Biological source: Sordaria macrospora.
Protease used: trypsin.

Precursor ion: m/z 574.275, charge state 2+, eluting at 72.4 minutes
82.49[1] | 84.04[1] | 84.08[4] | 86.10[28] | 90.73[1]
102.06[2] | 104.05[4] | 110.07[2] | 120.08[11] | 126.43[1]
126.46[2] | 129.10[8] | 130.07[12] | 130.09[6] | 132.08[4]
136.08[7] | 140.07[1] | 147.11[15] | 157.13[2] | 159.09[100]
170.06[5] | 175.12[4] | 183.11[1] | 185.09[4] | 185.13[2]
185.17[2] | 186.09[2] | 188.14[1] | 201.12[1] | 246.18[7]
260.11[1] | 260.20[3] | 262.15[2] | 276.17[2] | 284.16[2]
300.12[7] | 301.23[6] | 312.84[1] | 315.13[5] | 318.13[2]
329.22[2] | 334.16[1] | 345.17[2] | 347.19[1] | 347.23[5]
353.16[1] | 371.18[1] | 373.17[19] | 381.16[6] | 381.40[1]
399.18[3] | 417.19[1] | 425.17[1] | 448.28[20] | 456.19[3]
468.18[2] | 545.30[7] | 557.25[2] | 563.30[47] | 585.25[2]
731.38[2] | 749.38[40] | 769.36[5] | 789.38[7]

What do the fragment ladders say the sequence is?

The precursor m/z of 574.275 at charge 2+ translates to a neutral mass of 1146.535 Da.

From the C-terminus, the y series, with water plus one proton (19.018) as its origin:
y1 147.11: +128.09 = K
y2 246.18: +99.07 = V
y3 347.23: +101.05 = T
y4 448.28: +101.05 = T
y5 563.30: +115.02 = D
y6 749.38: +186.08 = W
What remains between the final y ion and the whole peptide (MH+)? 398.16 = residues not identified by this step

These singly charged ions give only part of the sequence: [398.16 Da]WDTTVK.

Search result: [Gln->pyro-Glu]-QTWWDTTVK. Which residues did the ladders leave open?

398.16: [Gln->pyro-Glu]-QTW, 398.159 by calculation
Peptide mass: 1146.535 Da (calculated).

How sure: confident
Interpreted peaks: 147.11 is y1, 246.18 is y2, 347.23 is y3, 448.28 is y4, 563.30 is y5, 749.38 is y6, 585.25 is b4, 129.10 is y1-H2O, 130.09 is y1-NH3, 329.22 is y3-H2O, 545.30 is y5-H2O, 731.38 is y6-H2O, 381.16 is b3-H2O, 84.04 is a1, 185.09 is a2, 371.18 is a3, 183.11 is internal-TV-H2O, 201.12 is internal-TV, 300.12 is internal-DTT-H2O, 318.13 is internal-DTT, 345.17 is internal-WW-CO, 373.17 is internal-WW, 84.08 is imm K-NH3, 159.09 is imm W